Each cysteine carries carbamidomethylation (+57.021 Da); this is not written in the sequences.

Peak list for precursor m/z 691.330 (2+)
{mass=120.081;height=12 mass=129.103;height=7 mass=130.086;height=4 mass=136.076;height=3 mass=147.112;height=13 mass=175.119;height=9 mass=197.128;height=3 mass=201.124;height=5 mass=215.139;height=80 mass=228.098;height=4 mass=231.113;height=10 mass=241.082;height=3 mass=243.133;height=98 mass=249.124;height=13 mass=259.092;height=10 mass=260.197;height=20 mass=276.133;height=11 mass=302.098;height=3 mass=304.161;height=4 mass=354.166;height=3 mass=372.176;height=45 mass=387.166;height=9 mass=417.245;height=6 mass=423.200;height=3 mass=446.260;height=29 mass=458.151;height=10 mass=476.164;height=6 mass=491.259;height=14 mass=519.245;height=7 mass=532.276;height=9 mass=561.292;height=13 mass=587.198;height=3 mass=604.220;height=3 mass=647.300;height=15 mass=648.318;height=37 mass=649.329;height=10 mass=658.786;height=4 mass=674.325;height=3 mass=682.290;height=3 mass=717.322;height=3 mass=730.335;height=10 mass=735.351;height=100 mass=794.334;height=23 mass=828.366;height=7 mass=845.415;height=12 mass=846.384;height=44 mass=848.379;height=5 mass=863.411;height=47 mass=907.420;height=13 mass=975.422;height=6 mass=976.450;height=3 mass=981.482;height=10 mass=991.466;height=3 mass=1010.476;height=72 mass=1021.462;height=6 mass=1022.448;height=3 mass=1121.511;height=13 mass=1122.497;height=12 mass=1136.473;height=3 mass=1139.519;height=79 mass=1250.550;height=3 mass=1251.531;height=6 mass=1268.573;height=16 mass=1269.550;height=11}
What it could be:
1) LEEFQSSDGEIK (almost certain, 99%)
Molecular formula: C59H92N14O24
Monoisotopic mass: 1380.6409 Da
Bonds covered: 10 of 11
Protein: DNA replication licensing factor MCM6 (MCM6, Q14566)
Residues: 34-45
Species: Homo sapiens
Neutral mass: 1380.645 Da
Order not fixed by the main ion series: G9-E10
Assignments:
735.351 → y7
243.133 → b2
215.139 → a2
1139.519 → y10
1010.476 → y9
863.411 → y8
372.176 → b3
846.384 → y8-NH3
648.318 → y6
446.260 → y4
260.197 → y2
1268.573 → y11
647.300 → b5
561.292 → y5
1121.511 → y10-H2O
147.112 → y1
1122.497 → y10-NH3
120.081 → imm(F)
276.133 → int. FQ
259.092 → int. EE
129.103 → y1-H2O
519.245 → b4
1251.531 → y11-NH3
130.086 → y1-NH3
241.082 → int. EE-H2O
423.200 → y8-H2O(2+)
1250.550 → y11-H2O
302.098 → int. DGE
354.166 → b3-H2O

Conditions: Source organism: Homo sapiens. Recorded for this sample: run type: fraction series; strain: HEK293; material: cells; fraction: 04. The technique used to fragment the peptides was HCD.